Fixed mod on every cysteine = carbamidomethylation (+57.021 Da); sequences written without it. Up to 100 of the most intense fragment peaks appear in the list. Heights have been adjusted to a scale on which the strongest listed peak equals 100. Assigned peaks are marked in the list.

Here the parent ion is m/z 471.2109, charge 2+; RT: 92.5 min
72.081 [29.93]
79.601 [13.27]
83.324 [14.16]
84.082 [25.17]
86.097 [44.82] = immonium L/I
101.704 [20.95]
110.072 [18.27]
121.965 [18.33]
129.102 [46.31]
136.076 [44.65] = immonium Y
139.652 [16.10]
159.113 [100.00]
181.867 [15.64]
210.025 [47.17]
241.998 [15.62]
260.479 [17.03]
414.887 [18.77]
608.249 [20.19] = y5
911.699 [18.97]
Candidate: GLYGDM(+15.99)NR
Conf.: 0.60
Close rivals: none in contention
Observed mass: 940.407 Da

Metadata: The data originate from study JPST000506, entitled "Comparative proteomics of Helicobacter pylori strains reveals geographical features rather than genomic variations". Sample details: organism: Helicobacter pylori. The protease here was trypsin.